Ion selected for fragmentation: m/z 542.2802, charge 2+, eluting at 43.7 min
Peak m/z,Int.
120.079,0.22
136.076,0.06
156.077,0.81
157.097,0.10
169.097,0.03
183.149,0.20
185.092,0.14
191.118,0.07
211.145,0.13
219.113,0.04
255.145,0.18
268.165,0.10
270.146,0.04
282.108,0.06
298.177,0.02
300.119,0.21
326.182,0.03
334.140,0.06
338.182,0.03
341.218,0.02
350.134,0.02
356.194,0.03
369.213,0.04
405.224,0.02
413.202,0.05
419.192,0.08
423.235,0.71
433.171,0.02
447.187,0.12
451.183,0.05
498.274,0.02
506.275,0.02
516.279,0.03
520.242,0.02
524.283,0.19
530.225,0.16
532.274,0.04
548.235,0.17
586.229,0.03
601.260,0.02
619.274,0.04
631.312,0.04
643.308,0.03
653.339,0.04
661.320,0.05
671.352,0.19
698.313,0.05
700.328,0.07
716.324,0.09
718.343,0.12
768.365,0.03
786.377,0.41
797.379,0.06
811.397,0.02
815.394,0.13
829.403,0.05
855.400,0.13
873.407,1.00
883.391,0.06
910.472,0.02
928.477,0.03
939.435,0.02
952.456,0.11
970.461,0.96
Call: LPSDFTPAVH (0.99)
Modifications: none; Formula: C50H74N12O15; Calculated mass: 1082.5397 Da; Mass error: +5.7 ppm; Backbone bonds with an ion: 9 of 9; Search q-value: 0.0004; Protein: Hemoglobin subunit alpha (HBA, P01966); Residues: 114-123; Organism: Bos taurus; Precursor neutral mass: 1082.546 Da; Order not fixed by the main ion series: none
What each peak is: 120.08 Imm-F | 156.08 y1 | 157.10 internal PS-CO | 169.10 internal PA | 183.15 a2 | 185.09 internal PS | 211.15 b2 | 255.15 y2 | 268.17 internal PAV | 270.15 internal TPA | 282.11 internal PSD-H2O | 298.18 b3 | 300.12 internal PSD | 326.18 y3 | 350.13 internal SDF | 369.21 internal TPAV | 405.22 y4-H2O | 413.20 b4 | 423.24 y4 | 447.19 internal PSDF | 451.18 internal SDFT | 506.28 y5-H2O | 524.28 y5 | 548.24 internal PSDFT | 643.31 b6-H2O | 653.34 y6-H2O | 661.32 b6 | 671.35 y6 | 768.37 y7-H2O | 786.38 y7 | 811.40 b8-H2O | 829.40 b8 | 855.40 y8-H2O | 873.41 y8 | 910.47 b9-H2O | 928.48 b9 | 952.46 y9-H2O | 970.46 y9

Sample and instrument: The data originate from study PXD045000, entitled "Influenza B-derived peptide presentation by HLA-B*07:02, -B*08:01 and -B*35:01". organism=Homo sapiens. Sample details: strain: C1R.B*35:01; material: B-lymphoblastoid cells; genotype: transfected with HLA-B*35:01; treatment: uninfected; extract: HLA class I peptides immunopurified with W6/32 antibody; fraction: pool 5. The peptides went into the measurement without being digested by a protease. Acquired on Q Exactive.